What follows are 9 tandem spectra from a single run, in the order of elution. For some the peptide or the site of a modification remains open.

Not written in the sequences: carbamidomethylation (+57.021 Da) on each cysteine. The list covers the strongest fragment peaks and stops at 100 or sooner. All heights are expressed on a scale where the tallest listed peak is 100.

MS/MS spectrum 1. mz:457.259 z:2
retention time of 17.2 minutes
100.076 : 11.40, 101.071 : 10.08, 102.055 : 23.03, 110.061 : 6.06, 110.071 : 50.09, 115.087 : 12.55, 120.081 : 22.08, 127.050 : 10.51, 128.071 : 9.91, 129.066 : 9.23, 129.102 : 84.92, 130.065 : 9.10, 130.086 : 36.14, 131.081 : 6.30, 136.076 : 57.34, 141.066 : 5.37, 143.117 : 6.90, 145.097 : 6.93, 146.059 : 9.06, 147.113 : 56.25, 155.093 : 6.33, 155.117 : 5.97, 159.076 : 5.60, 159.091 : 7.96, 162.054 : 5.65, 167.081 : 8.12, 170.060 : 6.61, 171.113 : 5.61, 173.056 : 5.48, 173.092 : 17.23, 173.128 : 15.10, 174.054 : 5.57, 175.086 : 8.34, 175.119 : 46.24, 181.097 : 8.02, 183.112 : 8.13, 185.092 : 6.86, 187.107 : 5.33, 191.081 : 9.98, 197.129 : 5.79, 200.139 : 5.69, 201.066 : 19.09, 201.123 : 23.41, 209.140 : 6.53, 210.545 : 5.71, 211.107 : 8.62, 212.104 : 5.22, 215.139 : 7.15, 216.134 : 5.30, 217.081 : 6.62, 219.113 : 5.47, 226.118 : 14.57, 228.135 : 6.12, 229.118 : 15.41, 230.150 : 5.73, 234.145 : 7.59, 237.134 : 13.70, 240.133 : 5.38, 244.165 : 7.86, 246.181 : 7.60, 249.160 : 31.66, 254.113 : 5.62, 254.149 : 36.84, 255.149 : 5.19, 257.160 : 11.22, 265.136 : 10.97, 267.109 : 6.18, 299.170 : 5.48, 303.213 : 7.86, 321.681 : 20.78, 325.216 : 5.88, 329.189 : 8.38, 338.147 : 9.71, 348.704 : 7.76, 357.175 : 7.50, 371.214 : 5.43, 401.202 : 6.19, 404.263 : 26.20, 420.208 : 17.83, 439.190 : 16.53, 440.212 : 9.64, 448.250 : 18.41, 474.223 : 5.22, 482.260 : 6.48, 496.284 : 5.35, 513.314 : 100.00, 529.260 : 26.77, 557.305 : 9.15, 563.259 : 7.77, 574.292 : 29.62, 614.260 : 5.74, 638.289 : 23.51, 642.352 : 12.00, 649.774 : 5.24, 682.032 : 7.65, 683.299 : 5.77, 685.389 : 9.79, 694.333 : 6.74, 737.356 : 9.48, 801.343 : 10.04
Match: no peptide assigned
Measured neutral mass: 912.503 Da

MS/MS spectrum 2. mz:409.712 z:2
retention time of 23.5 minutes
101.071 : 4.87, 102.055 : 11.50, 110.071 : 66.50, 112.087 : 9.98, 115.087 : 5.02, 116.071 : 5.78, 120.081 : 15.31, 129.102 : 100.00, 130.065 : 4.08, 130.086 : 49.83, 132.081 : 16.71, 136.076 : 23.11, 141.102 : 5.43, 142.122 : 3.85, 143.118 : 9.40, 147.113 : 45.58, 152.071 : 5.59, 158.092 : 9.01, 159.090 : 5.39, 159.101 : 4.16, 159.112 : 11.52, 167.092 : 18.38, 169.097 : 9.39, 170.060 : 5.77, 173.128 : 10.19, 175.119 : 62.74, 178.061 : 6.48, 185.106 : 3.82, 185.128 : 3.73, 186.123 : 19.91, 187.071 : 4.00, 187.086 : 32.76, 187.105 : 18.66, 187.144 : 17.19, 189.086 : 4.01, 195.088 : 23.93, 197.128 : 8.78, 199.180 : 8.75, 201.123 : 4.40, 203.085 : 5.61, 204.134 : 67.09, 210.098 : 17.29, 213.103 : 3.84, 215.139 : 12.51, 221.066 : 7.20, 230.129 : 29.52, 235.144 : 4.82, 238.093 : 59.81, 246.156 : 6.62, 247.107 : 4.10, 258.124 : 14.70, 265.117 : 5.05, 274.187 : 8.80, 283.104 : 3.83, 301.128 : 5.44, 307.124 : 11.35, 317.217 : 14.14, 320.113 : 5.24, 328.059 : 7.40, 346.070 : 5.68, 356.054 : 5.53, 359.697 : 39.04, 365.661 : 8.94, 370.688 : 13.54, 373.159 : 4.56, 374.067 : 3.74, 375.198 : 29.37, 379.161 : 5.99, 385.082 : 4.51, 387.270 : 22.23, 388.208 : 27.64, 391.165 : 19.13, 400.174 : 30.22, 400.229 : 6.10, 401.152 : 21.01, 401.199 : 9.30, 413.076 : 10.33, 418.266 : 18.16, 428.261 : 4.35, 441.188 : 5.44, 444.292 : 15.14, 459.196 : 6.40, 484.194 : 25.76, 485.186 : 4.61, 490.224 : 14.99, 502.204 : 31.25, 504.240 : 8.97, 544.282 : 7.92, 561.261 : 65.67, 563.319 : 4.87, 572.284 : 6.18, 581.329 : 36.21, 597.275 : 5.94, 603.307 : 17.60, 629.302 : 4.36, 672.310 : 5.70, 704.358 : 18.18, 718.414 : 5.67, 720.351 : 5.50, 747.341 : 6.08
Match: none found
Measured neutral mass: 817.409 Da

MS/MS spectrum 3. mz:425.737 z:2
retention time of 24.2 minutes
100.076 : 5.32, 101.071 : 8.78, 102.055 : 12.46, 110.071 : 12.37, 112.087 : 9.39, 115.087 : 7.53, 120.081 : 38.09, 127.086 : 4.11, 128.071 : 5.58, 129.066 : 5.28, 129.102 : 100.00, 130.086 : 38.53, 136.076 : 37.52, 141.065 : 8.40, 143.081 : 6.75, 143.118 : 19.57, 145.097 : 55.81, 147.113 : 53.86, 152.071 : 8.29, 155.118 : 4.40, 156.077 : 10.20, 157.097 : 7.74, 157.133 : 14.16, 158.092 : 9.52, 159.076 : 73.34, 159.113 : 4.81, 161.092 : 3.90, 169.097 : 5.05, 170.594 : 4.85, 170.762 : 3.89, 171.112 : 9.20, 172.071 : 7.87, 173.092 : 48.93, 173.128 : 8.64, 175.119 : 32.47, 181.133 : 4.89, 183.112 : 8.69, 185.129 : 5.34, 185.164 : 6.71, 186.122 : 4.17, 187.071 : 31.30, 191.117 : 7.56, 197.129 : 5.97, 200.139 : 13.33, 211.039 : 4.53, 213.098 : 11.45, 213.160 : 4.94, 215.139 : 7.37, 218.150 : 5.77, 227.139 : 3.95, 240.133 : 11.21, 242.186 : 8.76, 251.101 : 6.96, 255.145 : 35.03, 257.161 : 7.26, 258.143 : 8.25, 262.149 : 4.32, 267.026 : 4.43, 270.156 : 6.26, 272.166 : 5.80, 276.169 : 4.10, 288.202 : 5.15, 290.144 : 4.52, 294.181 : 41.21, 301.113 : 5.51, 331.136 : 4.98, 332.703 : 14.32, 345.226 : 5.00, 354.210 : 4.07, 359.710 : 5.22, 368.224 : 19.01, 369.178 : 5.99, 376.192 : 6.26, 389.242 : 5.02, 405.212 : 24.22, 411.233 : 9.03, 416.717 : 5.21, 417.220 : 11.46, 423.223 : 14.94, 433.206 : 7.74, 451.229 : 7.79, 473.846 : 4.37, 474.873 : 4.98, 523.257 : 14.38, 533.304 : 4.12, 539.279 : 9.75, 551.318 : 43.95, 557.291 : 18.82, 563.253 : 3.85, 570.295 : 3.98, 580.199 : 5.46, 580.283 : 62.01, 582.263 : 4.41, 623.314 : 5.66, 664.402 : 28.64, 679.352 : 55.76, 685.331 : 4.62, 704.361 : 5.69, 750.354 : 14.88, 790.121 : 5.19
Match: DAIKEFK, good, 95%
Calculated monoisotopic mass: 849.4596 Da; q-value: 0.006; Measured neutral mass: 849.459 Da
Ions assigned: 129.102 = y1-H2O; 159.076 = a2; 147.113 = y1; 551.318 = y4; 294.181 = y2; 130.086 = y1-NH3; 120.081 = Imm-F; 187.071 = b2; 664.402 = y5; 405.212 = y3-H2O; 368.224 = y6++; 557.291 = b5; 423.223 = y3; 332.703 = y5++; 102.055 = Imm-E; 417.220 = precursor-NH3++; 539.279 = b5-H2O; 704.361 = b6; 359.710 = y6-NH3++; 533.304 = y4-H2O; 276.169 = y2-H2O

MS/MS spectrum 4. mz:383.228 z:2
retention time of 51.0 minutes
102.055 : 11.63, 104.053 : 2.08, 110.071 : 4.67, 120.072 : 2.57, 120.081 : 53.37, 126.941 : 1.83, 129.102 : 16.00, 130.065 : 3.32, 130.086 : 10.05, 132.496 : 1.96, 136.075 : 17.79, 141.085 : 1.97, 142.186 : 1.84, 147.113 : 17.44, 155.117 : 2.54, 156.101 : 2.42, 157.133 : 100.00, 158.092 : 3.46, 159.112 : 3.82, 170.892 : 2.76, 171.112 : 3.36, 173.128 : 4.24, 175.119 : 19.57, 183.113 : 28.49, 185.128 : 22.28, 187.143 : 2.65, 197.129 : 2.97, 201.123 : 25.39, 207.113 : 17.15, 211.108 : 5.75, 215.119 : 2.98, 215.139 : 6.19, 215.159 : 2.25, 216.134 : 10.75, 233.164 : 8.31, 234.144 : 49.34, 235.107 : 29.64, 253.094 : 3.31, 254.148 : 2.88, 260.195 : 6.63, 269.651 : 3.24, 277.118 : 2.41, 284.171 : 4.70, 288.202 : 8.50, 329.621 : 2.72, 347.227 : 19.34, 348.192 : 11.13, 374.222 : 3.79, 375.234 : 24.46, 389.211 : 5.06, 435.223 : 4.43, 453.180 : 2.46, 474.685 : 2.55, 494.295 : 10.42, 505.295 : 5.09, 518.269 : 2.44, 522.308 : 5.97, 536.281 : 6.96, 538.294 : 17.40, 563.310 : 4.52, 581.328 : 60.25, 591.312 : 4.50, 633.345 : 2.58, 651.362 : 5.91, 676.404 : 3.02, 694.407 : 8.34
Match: ALSFISK, firm, 99%
Calculated monoisotopic mass: 764.4432 Da; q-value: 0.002; Measured neutral mass: 764.441 Da
Ions assigned: 157.133 = a2; 581.328 = y5; 120.081 = Imm-F; 234.144 = y2; 235.107 = int SF; 183.113 = int LS-H2O; 201.123 = int LS; 185.128 = b2; 347.227 = y3; 147.113 = y1; 207.113 = int SF-CO; 129.102 = y1-H2O; 348.192 = int LSF; 216.134 = y2-H2O; 494.295 = y4; 130.086 = y1-NH3; 694.407 = y6; 563.310 = y5-H2O; 435.223 = int SFIS; 173.128 = int LS-CO; 374.222 = precursor-H2O++; 676.404 = y6-H2O; 254.148 = b3-H2O

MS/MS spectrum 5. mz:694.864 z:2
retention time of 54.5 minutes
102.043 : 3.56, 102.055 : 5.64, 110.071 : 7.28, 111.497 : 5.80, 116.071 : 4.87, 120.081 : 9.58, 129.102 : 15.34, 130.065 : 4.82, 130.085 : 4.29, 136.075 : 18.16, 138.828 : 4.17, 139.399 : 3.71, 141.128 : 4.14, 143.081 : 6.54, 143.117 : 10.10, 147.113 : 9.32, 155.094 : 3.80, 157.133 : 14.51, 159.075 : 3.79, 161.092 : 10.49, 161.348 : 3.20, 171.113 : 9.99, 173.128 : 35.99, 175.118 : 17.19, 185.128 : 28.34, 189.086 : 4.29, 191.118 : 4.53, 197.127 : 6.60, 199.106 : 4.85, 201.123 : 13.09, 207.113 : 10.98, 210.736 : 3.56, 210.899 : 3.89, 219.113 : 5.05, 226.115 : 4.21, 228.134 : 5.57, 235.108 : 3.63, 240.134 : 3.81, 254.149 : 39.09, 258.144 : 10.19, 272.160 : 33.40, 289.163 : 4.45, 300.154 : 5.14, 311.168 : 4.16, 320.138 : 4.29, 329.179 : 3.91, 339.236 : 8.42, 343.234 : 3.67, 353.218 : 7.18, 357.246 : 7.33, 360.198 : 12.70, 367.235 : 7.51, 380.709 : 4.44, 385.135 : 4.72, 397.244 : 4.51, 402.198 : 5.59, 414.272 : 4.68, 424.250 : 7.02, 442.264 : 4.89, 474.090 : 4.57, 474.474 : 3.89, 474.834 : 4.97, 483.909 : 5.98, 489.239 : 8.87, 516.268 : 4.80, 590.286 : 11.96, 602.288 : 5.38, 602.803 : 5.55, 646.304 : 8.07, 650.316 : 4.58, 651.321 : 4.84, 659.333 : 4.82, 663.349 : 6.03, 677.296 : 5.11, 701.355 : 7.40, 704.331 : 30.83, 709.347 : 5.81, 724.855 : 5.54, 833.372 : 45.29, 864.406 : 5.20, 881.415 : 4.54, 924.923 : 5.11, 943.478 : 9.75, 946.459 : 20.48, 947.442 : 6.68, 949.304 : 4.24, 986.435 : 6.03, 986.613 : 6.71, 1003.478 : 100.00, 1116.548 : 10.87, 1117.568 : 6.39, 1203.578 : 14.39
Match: no reliable match
Measured neutral mass: 1387.713 Da
Several fragments fit a peptide of similar m/z: LASIGLENTEANR (2+, m/z 694.36): 175.118 = y1; 185.128 = b2; 272.160 = b3; 289.163 = y2; 360.198 = y3; 442.264 = b5; 489.239 = y4; 590.286 = y5; 704.331 = y6; 833.372 = y7; 946.459 = y8; 1003.478 = y9

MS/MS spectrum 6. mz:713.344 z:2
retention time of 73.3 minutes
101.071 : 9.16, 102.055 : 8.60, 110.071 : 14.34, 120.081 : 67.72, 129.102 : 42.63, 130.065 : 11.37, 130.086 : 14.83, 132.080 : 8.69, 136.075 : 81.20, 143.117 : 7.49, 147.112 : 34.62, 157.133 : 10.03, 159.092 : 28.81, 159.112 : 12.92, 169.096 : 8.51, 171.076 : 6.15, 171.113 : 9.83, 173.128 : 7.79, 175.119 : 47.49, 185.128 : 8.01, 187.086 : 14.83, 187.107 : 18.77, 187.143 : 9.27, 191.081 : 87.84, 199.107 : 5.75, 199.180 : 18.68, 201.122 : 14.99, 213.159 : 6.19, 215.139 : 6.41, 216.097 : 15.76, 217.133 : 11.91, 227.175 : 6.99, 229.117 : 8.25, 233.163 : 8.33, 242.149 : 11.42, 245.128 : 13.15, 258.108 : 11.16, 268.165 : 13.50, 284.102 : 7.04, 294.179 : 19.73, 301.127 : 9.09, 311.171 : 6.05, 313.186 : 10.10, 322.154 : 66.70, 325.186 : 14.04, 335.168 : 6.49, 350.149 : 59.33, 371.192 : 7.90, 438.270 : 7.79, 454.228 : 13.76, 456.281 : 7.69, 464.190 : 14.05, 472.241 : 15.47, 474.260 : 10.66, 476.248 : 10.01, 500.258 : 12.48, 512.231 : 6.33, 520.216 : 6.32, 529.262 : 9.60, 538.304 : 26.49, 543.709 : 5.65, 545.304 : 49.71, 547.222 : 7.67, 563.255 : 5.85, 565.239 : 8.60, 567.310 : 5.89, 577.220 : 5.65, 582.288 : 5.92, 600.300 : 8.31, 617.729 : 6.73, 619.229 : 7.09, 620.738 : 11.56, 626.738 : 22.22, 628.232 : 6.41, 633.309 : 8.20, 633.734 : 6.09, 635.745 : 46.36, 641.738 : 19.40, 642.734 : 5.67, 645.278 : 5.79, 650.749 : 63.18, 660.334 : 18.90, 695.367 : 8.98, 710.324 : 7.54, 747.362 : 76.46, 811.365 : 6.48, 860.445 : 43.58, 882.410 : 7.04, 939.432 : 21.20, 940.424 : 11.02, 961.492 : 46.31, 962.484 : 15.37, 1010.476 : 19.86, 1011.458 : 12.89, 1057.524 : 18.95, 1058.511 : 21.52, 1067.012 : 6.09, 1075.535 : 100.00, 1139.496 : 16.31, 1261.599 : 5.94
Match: unknown
Measured neutral mass: 1424.673 Da

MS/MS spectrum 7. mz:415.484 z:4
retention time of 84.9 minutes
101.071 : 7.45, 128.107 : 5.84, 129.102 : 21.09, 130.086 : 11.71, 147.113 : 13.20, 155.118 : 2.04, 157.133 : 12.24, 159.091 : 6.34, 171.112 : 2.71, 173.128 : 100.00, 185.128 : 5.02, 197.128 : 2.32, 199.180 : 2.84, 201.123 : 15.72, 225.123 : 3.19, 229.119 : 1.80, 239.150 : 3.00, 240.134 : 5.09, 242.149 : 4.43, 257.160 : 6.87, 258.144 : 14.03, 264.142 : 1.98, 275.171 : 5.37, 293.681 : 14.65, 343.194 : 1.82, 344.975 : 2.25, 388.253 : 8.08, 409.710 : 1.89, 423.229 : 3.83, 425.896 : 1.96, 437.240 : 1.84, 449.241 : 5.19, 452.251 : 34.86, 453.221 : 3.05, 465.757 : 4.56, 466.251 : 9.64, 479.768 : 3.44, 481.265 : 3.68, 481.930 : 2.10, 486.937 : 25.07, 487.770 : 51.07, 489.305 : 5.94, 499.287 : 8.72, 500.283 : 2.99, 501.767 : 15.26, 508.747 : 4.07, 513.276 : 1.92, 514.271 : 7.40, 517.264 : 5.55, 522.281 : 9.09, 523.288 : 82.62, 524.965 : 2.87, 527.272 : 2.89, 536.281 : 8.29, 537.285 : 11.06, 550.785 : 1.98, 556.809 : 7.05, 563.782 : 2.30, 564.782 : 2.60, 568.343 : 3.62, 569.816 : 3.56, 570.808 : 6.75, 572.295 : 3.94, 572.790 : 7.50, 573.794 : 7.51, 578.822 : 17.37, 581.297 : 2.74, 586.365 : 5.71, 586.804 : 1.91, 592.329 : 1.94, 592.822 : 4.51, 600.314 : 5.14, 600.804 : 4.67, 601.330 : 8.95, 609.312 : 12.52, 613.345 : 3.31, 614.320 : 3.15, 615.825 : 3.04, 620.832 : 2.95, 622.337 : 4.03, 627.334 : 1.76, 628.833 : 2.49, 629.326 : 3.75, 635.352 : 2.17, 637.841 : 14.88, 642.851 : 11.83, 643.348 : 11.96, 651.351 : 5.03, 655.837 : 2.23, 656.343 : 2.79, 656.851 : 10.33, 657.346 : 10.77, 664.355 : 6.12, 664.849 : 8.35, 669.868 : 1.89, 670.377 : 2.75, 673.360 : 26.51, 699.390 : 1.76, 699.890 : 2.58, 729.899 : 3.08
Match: unidentified
Measured neutral mass: 1657.907 Da

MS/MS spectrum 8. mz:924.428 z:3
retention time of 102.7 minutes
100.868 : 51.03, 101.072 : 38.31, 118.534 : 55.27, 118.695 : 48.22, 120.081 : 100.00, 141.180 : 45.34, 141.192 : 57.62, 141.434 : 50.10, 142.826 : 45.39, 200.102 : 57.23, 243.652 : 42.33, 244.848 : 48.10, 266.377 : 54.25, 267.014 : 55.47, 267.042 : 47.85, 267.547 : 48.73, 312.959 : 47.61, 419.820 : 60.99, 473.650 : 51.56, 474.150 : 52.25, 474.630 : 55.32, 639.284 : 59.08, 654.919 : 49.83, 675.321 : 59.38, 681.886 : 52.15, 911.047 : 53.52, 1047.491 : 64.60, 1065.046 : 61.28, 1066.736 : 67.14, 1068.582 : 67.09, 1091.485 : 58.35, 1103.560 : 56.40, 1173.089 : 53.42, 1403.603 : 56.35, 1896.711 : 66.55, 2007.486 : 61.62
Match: not identified
Measured neutral mass: 2770.262 Da

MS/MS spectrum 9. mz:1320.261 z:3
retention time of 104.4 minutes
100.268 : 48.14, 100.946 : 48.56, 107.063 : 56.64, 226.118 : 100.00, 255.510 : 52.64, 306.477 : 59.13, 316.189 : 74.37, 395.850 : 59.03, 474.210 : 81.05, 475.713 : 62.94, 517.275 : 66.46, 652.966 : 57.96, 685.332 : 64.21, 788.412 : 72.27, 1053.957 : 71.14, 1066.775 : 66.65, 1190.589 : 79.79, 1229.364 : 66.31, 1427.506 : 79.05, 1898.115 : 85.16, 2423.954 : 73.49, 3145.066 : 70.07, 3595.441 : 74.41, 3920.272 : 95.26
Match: unidentified
Measured neutral mass: 3957.761 Da

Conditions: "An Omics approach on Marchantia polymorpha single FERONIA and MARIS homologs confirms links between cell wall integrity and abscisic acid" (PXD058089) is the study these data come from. Origin (species): Marchantia polymorpha. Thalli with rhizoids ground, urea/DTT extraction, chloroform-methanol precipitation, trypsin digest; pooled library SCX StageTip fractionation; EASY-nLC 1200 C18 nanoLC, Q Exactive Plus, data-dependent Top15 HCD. The sample: run type: fraction series; material: thallus with rhizoids; pooled conditions: Tak-1, Tak-2, Mpfer-1, Mpmri-1; extract: strong cation exchange fractionation; fraction: SCX fraction 7. Protease: trypsin. The peptide ions were fragmented by HCD; the mass spectrometer was Q Exactive Plus.